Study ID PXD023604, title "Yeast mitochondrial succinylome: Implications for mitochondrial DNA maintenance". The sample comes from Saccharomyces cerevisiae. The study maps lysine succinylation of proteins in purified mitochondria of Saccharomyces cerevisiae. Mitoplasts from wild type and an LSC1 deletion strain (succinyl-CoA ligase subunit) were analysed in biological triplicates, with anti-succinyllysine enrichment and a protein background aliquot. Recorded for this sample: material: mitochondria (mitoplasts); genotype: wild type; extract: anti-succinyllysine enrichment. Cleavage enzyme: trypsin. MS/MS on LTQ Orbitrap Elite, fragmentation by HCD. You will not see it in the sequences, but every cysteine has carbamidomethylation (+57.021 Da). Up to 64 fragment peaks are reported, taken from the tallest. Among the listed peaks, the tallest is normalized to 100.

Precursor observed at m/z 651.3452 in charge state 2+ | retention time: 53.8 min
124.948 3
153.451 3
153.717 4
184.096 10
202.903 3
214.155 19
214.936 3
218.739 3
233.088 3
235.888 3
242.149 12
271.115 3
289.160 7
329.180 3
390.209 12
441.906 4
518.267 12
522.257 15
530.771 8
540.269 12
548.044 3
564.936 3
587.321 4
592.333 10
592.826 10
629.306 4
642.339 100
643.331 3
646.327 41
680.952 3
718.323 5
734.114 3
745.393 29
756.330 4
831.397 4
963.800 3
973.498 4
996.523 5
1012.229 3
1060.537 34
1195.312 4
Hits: {"QLSK(succ)VQQTGGR": 0.99}
Molecular formula: C53H92N18O20
Theoretical neutral mass: 1300.6735 Da
Precursor mass error: +1.8 ppm
Matched intensity: 73%
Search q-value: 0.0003
Organism: Saccharomyces cerevisiae
Observed mass: 1300.676 Da
Interpreted peaks: a(2)+ = 214.155; b(2)+ = 242.149; y(3)+ = 289.160; b(3)+ = 329.180; y(4)+ = 390.209; y(5)+ = 518.267; y(9)-NH3++ = 522.257; y(9)++ = 530.771; b(4)-NH3+ = 540.269; precursor-H2O++ = 642.339; y(6)+ = 646.327; y(7)+ = 745.393; y(8)+ = 973.498; y(9)+ = 1060.537